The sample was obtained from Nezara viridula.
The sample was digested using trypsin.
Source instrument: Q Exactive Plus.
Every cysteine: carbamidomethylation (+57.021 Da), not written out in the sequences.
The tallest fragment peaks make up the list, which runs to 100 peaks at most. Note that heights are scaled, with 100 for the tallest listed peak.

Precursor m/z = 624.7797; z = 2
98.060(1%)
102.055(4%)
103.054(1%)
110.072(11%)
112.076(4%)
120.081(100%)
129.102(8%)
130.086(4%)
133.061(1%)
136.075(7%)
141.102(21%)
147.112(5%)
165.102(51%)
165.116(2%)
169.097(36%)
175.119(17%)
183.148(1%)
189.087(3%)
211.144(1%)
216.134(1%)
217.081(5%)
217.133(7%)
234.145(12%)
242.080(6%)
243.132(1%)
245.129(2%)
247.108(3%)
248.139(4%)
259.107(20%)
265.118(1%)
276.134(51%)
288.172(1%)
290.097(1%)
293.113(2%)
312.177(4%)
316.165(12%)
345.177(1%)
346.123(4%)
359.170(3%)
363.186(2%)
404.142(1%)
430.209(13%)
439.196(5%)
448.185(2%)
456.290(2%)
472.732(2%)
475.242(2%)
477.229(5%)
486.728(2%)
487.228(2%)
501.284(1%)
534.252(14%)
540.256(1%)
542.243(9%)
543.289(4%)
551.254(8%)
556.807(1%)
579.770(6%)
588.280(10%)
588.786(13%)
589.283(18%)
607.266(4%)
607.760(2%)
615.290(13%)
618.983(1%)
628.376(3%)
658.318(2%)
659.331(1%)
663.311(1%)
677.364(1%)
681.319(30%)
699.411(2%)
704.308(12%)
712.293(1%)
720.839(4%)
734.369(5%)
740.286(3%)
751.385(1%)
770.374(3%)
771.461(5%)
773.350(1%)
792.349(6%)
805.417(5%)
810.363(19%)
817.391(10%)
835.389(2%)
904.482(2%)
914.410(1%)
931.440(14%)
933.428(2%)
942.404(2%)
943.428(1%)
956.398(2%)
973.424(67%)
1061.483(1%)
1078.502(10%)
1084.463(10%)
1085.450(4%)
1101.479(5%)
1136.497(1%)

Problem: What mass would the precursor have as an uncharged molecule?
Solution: (m/z − 1.00728) × 2 = 1247.545 Da.

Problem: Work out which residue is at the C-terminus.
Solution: K, that is, lysine.

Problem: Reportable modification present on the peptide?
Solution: No, there is none to report.

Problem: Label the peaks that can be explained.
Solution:
  102.055 imm E
  120.081 imm F
  129.102 y1-H2O
  130.086 y1-NH3
  136.075 imm Y
  147.112 y1
  189.087 int ES-CO
  216.134 y2-H2O
  217.081 int ES
  234.145 y2
  248.139 a2
  259.107 b2-NH3
  265.118 int YE-CO
  276.134 b2
  293.113 int YE
  345.177 y3-H2O
  363.186 y3
  439.196 b3
  448.185 int EFGN
  477.229 y4
  534.252 y5
  542.243 y9-H2O++
  663.311 y6-H2O
  681.319 y6
  792.349 y7-H2O
  810.363 y7
  956.398 y8-NH3
  973.424 y8
  1084.463 y9-NH3
  1101.479 y9

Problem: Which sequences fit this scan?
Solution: FQYEFGNESK, 99%

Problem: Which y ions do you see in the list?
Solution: y1, y2, y3, y4, y5, y6, y7, y8 and y9.

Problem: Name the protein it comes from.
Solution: Twinfilin (NEZAVI_LOCUS6710, A0A9P0H7A9), residues 231 to 240.

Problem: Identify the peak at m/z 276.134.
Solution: You are looking at b2 at m/z 276.134, which corresponds to the first 2 residues (FQ), charge 1+.

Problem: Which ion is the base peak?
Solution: m/z 120.081 is assigned as imm F, that is, the immonium ion of phenylalanine.